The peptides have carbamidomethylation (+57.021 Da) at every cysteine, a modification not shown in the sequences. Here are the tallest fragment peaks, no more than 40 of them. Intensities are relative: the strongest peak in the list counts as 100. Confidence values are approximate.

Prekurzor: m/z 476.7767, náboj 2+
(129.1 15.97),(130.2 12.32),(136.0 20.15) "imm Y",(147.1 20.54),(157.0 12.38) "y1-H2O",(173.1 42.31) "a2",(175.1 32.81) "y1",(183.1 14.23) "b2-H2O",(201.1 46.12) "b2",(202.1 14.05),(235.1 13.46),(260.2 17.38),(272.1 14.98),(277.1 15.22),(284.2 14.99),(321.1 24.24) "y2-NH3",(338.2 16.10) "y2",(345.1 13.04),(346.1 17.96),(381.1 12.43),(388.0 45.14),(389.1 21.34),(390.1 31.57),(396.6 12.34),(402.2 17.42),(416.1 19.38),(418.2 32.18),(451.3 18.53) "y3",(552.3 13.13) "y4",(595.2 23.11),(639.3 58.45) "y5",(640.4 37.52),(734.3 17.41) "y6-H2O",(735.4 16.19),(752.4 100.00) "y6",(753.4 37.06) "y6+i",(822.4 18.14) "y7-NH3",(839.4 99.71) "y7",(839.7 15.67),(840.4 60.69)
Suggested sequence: ISLSTIYR (0.99)
Modifications: none
Calculated monoisotopic mass: 951.5389 Da
Matched intensity: 53%
Backbone bonds with an ion: 7 of 7
Source protein: Ferric uptake regulation protein (Tery_1958, Q113W3)
Species: Trichodesmium erythraeum
Residues whose order the peaks leave open: none

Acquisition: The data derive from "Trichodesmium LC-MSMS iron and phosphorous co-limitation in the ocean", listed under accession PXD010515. Taxonomy: Trichodesmium erythraeum IMS101. Conditions of this sample: strain: IMS101. The enzyme used for digestion was trypsin. Source instrument: Orbitrap Fusion. MS2 resolution: low (0.5 m/z tolerance).